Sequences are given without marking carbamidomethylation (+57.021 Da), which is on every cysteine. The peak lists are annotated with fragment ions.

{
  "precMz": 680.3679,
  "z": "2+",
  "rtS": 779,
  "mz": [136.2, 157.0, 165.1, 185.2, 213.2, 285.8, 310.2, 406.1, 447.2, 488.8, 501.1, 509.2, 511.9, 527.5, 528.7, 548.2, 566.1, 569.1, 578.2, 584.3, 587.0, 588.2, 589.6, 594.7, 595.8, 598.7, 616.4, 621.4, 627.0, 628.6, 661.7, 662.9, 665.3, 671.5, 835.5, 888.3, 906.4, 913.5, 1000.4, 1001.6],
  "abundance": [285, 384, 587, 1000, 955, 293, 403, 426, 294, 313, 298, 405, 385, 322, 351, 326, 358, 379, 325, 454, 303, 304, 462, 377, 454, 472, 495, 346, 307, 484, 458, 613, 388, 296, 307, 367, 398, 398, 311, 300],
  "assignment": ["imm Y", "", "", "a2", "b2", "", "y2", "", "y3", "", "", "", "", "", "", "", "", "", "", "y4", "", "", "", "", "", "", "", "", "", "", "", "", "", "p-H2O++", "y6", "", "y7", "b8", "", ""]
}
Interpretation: VLLQAHNHHYK - 98%
Modifications: none; Calculated mass: 1358.7208 Da; Precursor error: +0.4 ppm; Backbone bonds with an ion: 6 of 10; Species: Homo sapiens; Order not fixed by the main ion series: V1-L2, L3-Q4, H6-N7, Y10-K11

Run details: Origin (species): Homo sapiens. Conditions of this sample: run type: fraction series; strain: HCCLM3; material: cultured cells; health: hepatocellular carcinoma; medium: DMEM with 10% fetal bovine serum; extract: whole-cell lysate tryptic peptides, high-pH reversed-phase fractionated; fraction: 5. Enzyme used for proteolysis: trypsin. Spectra were acquired by HCD fragmentation; the instrument was Q Exactive HF. Expect fragment mass errors of up to 0.5 m/z.